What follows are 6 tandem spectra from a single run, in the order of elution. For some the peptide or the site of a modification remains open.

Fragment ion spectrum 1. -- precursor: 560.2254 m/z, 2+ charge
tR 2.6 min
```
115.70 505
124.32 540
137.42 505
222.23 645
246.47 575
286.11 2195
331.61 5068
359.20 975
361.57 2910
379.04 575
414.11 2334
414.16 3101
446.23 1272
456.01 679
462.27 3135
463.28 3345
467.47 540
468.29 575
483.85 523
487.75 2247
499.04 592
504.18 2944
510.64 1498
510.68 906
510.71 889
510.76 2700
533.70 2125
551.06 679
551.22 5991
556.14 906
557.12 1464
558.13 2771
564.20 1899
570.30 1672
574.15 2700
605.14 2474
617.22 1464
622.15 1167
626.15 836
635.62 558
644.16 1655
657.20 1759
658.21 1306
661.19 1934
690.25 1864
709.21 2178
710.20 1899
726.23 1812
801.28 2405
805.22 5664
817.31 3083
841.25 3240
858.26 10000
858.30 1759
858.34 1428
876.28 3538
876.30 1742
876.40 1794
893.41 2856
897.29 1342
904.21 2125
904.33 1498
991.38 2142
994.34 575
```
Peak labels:
359.20	y(3)+
446.23	y(4)+
817.31	y(6)+
904.33	y(7)+
991.38	y(8)+
876.28	b(7)+
286.11	b(3)-NH3+
414.16	b(4)-NH3+
657.20	b(5)-NH3+
858.26	b(7)-H2O+
551.22	prec-H2O++
Top candidate: QSSQY[Phospho]SDPK
Confidence: very strong, 99%
Could also be: n/a
Molecular formula: C43H67N12O21P
Protein: Katanin p60 ATPase-containing subunit A1 (KATNA1, O75449)
Taxon: Homo sapiens
Measured neutral mass: 1118.436 Da
Order taken from the database: Q4-Y5, P8-K9

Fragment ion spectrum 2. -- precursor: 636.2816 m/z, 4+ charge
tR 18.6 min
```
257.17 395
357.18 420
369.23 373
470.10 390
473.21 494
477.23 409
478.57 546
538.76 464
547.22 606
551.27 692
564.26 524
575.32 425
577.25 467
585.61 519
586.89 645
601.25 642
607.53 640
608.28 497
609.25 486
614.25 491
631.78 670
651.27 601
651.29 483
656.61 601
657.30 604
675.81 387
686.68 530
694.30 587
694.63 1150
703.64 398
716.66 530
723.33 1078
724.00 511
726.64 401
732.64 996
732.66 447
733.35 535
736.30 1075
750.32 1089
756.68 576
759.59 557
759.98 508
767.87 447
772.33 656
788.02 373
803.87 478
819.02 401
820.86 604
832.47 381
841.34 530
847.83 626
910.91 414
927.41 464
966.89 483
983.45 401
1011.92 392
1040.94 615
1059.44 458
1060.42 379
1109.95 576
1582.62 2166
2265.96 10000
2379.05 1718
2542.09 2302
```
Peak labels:
477.23	y(4)+
564.26	y(5)+
1582.62	y(14)+
656.61	y(17)+++
1040.94	y(18)++
694.30	y(18)+++
2265.96	y(20)+
2379.05	y(21)+
575.32	b(5)+
631.78	prec-H2O++++
2542.09	prec+
357.18	int NIE
694.63	y(18)+++ M+1
Top candidate: YLANIEQQHGNSGRNS[Phospho]ESESNK
Confidence: weak, 50%
Could also be: YLANIEQQHGNS[Phospho]GRNSESESNK [very weak, 35%]; YLANIEQQHGNSGRNSES[Phospho]ESNK [very weak, 5%]
Protein: Nuclear pore complex protein Nup50 (NUP50, Q9UKX7)
Taxon: Homo sapiens
Measured neutral mass: 2541.097 Da

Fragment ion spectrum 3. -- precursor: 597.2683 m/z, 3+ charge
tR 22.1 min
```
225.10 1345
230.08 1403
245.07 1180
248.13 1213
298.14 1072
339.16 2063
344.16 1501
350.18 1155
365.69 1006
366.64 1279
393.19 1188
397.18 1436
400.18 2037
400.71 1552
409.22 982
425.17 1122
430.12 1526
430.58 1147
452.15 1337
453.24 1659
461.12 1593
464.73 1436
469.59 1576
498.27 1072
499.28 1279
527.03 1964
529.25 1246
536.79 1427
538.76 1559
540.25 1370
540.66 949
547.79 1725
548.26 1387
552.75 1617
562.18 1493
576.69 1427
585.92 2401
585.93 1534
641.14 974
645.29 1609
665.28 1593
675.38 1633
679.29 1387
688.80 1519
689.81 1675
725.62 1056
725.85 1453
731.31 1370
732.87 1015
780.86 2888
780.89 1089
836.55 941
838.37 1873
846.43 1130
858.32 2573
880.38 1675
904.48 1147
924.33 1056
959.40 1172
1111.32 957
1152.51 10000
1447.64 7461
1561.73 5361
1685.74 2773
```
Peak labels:
1152.51	y(10)+
645.29	y(11)++
688.80	y(12)++
1447.64	y(13)+
780.86	y(14)++
838.37	y(15)++
230.08	b(2)+
397.18	b(4)-NH3+
393.19	int ASHP
Top candidate: NDIASHPPVEGSY[Phospho]APR
Confidence: strong, 85%
Could also be: other [very weak, 15%]
Molecular formula: C74H113N22O28P
Protein: Staphylococcal nuclease domain-containing protein 1 (SND1, Q7KZF4)
Taxon: Homo sapiens
Measured neutral mass: 1788.783 Da
Order taken from the database: P7-R16

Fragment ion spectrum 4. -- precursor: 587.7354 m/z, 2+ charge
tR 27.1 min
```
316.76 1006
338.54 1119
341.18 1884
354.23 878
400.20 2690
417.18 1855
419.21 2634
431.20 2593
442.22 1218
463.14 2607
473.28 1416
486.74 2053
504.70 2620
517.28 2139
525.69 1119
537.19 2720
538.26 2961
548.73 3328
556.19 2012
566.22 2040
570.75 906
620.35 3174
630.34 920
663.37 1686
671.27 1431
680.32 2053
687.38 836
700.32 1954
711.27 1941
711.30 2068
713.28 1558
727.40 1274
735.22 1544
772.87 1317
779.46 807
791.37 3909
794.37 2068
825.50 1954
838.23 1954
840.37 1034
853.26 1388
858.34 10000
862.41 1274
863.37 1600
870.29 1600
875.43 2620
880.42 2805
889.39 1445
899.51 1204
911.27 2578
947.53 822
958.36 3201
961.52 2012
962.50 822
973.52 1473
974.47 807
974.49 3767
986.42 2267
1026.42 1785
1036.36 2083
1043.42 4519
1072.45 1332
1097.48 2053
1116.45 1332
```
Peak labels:
711.27	y(5)+
858.34	y(6)+
1043.42	y(8)+
870.29	b(6)+
853.26	b(6)-NH3+
Top candidate: MGQFYY[Phospho]SAK
Confidence: weak, 50%
Could also be: MGQFY[Phospho]YSAK [weak, 50%]
Protein: Intraflagellar transport protein 56 (IFT56, A0AVF1)
Taxon: Homo sapiens
Measured neutral mass: 1173.456 Da

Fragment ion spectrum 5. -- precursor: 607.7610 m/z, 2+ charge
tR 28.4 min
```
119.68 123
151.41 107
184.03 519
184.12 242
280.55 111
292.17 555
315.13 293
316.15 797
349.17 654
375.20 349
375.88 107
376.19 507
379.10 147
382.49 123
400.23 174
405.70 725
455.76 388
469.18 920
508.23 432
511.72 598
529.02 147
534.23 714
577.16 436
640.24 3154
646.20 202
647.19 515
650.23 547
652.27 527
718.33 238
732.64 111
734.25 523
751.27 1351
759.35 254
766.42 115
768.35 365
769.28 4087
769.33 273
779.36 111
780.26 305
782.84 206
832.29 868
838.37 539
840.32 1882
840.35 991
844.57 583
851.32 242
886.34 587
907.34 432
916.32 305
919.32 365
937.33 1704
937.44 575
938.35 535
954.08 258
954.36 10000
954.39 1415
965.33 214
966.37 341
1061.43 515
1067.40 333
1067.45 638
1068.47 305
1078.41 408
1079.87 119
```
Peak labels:
640.24	y(4)+
769.28	y(5)+
840.32	y(6)+
954.36	y(7)+
1067.45	y(8)+
534.23	y(8)++
375.20	b(3)+
292.17	y(2)-H2O+
751.27	y(5)-H2O+
937.33	y(7)-NH3+
469.18	y(7)-NH3++
Top candidate: FLNAESY[Phospho]YK
Confidence: moderate, 75%
Could also be: FLNAESYY[Phospho]K [very weak, 20%]
Protein: Tetratricopeptide repeat protein 14 (TTC14, Q96N46)
Taxon: Homo sapiens
Measured neutral mass: 1213.507 Da

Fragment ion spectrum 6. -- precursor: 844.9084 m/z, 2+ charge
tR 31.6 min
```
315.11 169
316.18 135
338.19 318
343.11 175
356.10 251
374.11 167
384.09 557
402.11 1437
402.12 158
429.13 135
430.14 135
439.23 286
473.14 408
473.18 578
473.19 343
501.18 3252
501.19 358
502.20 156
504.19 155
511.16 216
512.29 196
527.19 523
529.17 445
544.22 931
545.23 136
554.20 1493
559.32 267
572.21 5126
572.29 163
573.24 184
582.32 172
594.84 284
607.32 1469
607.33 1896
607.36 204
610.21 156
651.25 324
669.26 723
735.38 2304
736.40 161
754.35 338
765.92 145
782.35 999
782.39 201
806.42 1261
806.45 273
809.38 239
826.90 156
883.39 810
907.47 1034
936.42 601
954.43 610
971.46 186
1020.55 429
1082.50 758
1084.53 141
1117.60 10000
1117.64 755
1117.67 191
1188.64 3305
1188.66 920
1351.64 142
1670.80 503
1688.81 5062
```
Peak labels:
338.19	y(2)+
439.23	y(3)+
607.32	y(5)+
735.38	y(6)+
806.42	y(7)+
907.47	y(8)+
1020.55	y(9)+
1117.60	y(10)+
1188.64	y(11)+
809.38	y(14)++
402.11	b(3)+
501.18	b(4)+
572.21	b(5)+
669.26	b(6)+
782.35	b(7)+
883.39	b(8)+
954.43	b(9)+
1082.50	b(10)+
1351.64	b(13)+
384.09	b(3)-H2O+
554.20	b(5)-H2O+
651.25	b(6)-H2O+
936.42	b(9)-H2O+
374.11	a(3)+
473.18	a(4)+
544.22	a(5)+
754.35	a(7)+
1688.81	prec+
315.11	int Y[Phospho]V-CO
343.11	int Y[Phospho]V
Top candidate: ASY[Phospho]VAPLTAQPATYR
Confidence: very strong, 99%
Could also be: n/a
Molecular formula: C73H114N19O25P
Protein: RNA-binding protein 14 (RBM14, Q96PK6)
Taxon: Homo sapiens
Measured neutral mass: 1687.802 Da
Order taken from the database: S2-Y3, P11-A12, Y14-R15

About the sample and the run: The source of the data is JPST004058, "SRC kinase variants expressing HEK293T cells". The sample comes from Homo sapiens. Sample conditions: strain: HEK293T; material: cell lysate; extract: TiO2 phosphopeptide enrichment. Enzyme used for proteolysis: trypsin.